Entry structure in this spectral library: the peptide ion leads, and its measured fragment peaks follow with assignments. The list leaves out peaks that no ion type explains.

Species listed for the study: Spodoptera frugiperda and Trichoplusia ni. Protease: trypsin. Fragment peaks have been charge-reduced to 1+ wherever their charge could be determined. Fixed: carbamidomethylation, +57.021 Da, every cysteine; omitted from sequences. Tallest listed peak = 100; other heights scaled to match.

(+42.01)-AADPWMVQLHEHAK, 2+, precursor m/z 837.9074
mz 159.092 | height 20 | assignment imm W / mz 256.144 | height 34 | assignment internal-PW-CO / mz 284.139 | height 97 | assignment internal-PW
mz 355.208 | height 32 | assignment y3 / mz 397.174 | height 74 | assignment b4 / mz 415.177 | height 21 | assignment internal-PWM
mz 621.316 | height 73 | assignment y5 / mz 688.351 | height 82 | assignment y11++ / mz 734.399 | height 26 | assignment y6
mz 845.442 | height 27 | assignment y7-NH3 / mz 862.453 | height 43 | assignment y7 / mz 961.526 | height 92 | assignment y8
mz 1092.555 | height 100 | assignment y9 / mz 1375.695 | height 62 | assignment y11
Reliability: almost certain, 99%

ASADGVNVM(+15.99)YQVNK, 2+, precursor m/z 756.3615
mz 129.102 | height 23 | assignment y1-H2O / mz 131.081 | height 9 | assignment a2 / mz 141.066 | height 7 | assignment b2-H2O
mz 147.113 | height 18 | assignment y1 / mz 157.098 | height 3 | assignment internal-GV / mz 159.077 | height 33 | assignment b2
mz 212.103 | height 24 | assignment b3-H2O / mz 214.118 | height 6 | assignment internal-VN / mz 244.094 | height 8 | assignment internal-ADG
mz 244.129 | height 9 | assignment y2-NH3 / mz 261.156 | height 51 | assignment y2 / mz 272.125 | height 5 | assignment internal-DGV
mz 274.103 | height 15 | assignment internal-SAD / mz 331.126 | height 8 | assignment internal-SADG / mz 345.137 | height 11 | assignment b4
mz 360.226 | height 23 | assignment y3 / mz 361.154 | height 5 | assignment internal-NVM(+15.99) / mz 402.160 | height 6 | assignment b5
mz 439.164 | height 6 | assignment internal-M(+15.99)YQ / mz 483.219 | height 8 | assignment b6-H2O / mz 488.284 | height 18 | assignment y4
mz 538.238 | height 5 | assignment internal-VM(+15.99)YQ / mz 651.351 | height 28 | assignment y5 / mz 734.387 | height 17 | assignment y6-CH4SO
mz 798.385 | height 42 | assignment y6 / mz 897.448 | height 29 | assignment y7 / mz 947.499 | height 77 | assignment y8-CH4SO
mz 994.456 | height 6 | assignment y8-NH3 / mz 1011.492 | height 100 | assignment y8 / mz 1103.586 | height 21 | assignment y10-CH4SO
mz 1167.587 | height 15 | assignment y10 / mz 1282.606 | height 14 | assignment y11
Reliability: almost certain, 99%

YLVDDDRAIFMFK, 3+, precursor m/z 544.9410
mz 120.081 | height 10 | assignment imm F / mz 129.103 | height 6 | assignment y1-H2O / mz 130.087 | height 5 | assignment y1-NH3
mz 136.076 | height 54 | assignment imm Y / mz 147.113 | height 11 | assignment y1 / mz 249.160 | height 41 | assignment a2
mz 276.171 | height 2 | assignment y2-H2O / mz 277.155 | height 12 | assignment b2 / mz 294.182 | height 17 | assignment y2
mz 425.222 | height 5 | assignment y3 / mz 912.513 | height 6 | assignment y7 / mz 1027.540 | height 17 | assignment y8
mz 1142.569 | height 18 | assignment y9 / mz 1208.600 | height 1 | assignment b10 / mz 1240.561 | height 1 | assignment y10-NH3
mz 1257.595 | height 28 | assignment y10 / mz 1339.632 | height 2 | assignment b11 / mz 1356.663 | height 100 | assignment y11
mz 1469.747 | height 37 | assignment y12
Reliability: almost certain, 99%

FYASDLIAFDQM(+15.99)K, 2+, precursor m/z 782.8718
mz 120.081 | height 37 | assignment imm F / mz 129.103 | height 7 | assignment y1-H2O / mz 136.076 | height 53 | assignment imm Y
mz 147.112 | height 11 | assignment y1 / mz 244.093 | height 46 | assignment internal-DQ / mz 283.145 | height 100 | assignment a2
mz 311.138 | height 55 | assignment b2 / mz 422.204 | height 9 | assignment y3 / mz 684.304 | height 33 | assignment y5
mz 691.339 | height 29 | assignment y6-CH4SO / mz 755.339 | height 50 | assignment y6 / mz 868.422 | height 11 | assignment y7
mz 1096.530 | height 11 | assignment y9
Reliability: almost certain, 99%